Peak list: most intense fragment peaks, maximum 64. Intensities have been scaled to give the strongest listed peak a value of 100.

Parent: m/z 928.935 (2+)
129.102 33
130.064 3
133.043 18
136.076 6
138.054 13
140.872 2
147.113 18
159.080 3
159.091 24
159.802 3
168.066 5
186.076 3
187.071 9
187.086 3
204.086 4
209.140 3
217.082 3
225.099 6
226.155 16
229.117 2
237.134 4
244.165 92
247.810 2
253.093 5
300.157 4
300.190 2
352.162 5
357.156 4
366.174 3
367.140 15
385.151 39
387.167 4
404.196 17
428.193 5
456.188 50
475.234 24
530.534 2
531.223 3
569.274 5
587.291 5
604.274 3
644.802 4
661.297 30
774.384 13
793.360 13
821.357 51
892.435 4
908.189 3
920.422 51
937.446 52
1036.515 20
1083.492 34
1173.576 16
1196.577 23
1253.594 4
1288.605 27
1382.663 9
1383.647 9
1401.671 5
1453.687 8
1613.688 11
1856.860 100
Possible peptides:
1. (-17.03)-QSWAIDHVYIGEAC(+57.02)PK: confident, 99%
Mods: cyclisation to pyroglutamate on the N-terminus and carbamidomethylation on C14
Calculated mass: 1855.8563 Da
Bond coverage: 13 of 15
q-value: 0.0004
Source protein: Reelin (RELN, P78509)
Organism: Homo sapiens
Order not shown by the fragments: Q1-W3
Matched peaks: 129.102 y1-H2O; 133.043 immonium C(cam); 136.076 immonium Y; 147.113 y1; 159.091 immonium W; 187.071 int GE; 209.140 int HV-CO; 225.099 int DH-CO; 226.155 y2-H2O; 229.117 int ID; 237.134 int HV; 244.165 y2; 253.093 int DH; 300.157 int AID; 352.162 int DHV; 357.156 a3; 367.140 b3-H2O; 385.151 b3; 387.167 y3-NH3; 404.196 y3; 428.193 a4; 456.188 b4; 475.234 y4; 569.274 b5; 587.291 y10++; 604.274 y5; 644.802 y11++; 661.297 y6; 774.384 y7; 793.360 a7; 821.357 b7; 892.435 a8; 920.422 b8; 937.446 y8; 1036.515 y9; 1083.492 b9; 1173.576 y10; 1196.577 b10; 1253.594 b11; 1288.605 y11; 1401.671 y12; 1453.687 b13; 1613.688 b14; 1856.860 parent

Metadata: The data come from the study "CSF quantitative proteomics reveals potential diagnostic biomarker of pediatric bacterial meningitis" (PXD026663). Organism: Homo sapiens. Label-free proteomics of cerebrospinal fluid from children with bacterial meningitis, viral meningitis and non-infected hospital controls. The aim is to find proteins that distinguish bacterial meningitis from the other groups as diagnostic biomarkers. Conditions of this sample: material: cerebrospinal fluid. Digest: trypsin. Data were collected on Q Exactive. These are deconvoluted peaks, so an ion of higher charge, the precursor included, can appear at its 1+ m/z.